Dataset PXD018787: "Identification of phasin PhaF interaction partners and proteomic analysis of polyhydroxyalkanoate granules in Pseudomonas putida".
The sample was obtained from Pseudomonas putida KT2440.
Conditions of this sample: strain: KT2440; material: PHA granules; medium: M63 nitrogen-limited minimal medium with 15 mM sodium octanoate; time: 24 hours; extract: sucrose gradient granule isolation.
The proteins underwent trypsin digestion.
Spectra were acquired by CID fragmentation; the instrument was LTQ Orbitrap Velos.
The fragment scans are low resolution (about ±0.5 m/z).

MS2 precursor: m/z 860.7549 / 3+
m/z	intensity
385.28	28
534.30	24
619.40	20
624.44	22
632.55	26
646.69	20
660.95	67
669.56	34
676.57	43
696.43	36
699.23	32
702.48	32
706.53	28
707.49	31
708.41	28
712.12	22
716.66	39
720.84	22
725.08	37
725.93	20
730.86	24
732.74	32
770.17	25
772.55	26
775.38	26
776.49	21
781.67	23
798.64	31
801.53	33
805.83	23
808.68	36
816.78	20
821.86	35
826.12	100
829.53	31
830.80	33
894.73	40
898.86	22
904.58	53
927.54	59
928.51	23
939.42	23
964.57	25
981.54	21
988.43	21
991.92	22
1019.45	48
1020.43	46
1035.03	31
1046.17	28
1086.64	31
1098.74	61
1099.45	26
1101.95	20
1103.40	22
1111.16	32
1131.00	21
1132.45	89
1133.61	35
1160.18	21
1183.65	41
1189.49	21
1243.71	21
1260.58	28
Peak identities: 619.40 (y5) | 676.57 (y6) | 775.38 (y7) | 904.58 (y8) | 1019.45 (y9) | 1132.45 (y10) | 1260.58 (y11) | 699.23 (y12^2) | 1098.74 (y19^2) | 732.74 (y19^3) | 385.28 (b3) | 927.54 (b7) | 1183.65 (b10) | 660.95 (b11^2) | 725.08 (b12^2) | 781.67 (b13^2) | 1046.17 (b18^2) | 1160.18 (b20^2) | 624.44 (b5-H2O) | 772.55 (b13-H2O^2) | 981.54 (b17^2 or b8-NH3) | 928.51 (b7 M+1) | 1133.61 (y10 M+1)
Proposed peptide: RIDKELD[+57.0215]AANHQLDEVGEEVSR (40%); RIDKE[+57.0215]LDAANHQLDEVGEEVSR (10%); [+57.0215]-RIDKELDAANHQLDEVGEEVSR (10%); RIDK[+57.0215]ELDAANHQLDEVGEEVSR (5%)